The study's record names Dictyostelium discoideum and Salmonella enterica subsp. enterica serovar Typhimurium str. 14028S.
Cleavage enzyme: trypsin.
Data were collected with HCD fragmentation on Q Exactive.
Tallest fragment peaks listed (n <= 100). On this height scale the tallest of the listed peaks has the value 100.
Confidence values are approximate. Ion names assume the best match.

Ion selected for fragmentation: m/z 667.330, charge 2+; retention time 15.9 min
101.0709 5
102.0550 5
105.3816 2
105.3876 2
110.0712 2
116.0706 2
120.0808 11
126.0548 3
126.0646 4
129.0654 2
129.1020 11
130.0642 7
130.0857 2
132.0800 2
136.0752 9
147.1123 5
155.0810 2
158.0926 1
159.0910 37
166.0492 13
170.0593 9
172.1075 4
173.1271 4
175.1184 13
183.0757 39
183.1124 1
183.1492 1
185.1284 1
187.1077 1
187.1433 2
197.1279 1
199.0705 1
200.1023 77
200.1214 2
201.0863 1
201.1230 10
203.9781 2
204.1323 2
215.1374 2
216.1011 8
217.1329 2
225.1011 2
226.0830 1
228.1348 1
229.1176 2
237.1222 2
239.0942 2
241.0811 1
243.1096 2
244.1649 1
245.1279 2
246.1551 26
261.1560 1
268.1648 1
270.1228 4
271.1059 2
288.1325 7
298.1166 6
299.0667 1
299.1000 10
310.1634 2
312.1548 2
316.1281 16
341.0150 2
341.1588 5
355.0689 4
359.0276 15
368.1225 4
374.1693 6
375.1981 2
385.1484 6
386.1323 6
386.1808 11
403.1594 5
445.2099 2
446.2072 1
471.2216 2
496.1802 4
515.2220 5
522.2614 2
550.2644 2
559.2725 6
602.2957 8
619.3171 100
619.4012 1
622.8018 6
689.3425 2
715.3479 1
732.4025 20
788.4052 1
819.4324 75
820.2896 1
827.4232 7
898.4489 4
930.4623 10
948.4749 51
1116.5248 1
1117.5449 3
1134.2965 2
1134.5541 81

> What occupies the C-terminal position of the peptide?
R, that is, arginine.

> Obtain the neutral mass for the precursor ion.
The m/z less the proton mass (1.00728), all multiplied by 2, is 1332.645 Da.

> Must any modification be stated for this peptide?
Modifications to report: none.

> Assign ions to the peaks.
y1+ +R 175.1184, y2+ +A 246.1551, y3+ +E 375.1981, y4+ +F 522.2614, y5+ +P 619.3171, y5++ 310.1634, y6+ +L 732.4025, y7+ +S 819.4324, y8+ +E 948.4749, y9+ +W 1134.5541, b2+ +AQ 200.1023, b3+ +W 386.1808, b4+ +E 515.2220, y1-NH3+ 158.0926, y5-NH3+ 602.2957, y8-H2O+ 930.4623, y9-NH3++ 559.2725, y10-H2O++ 622.8018, b2-NH3+ 183.0757, a2+ 172.1075, internal SL-CO 173.1271, internal SL-H2O 183.1124, internal EA 201.0863, internal SL 201.1230, internal PF-CO 217.1329, internal PF 245.1279, internal WE-CO 288.1325, internal WE-H2O 298.1166, internal WE 316.1281, internal PFE 374.1693, internal WES-H2O 385.1484, internal WES 403.1594, internal PFEA 445.2099, imm Q 101.0709, imm E 102.0550, imm F 120.0808, imm W 159.0910

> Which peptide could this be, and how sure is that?
- AQWESLPFEAR (prob. 0.99)

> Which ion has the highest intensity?
Identity of m/z 619.3171: y5+ - the last 5 residues (PFEAR), charge 1+.

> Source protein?
Delta-1-pyrroline-5-carboxylate dehydrogenase, mitochondrial (DDB_G0283293, Q54RA2, Dictyostelium discoideum), residues 103 to 113.

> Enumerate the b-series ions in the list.
b2, b3 and b4.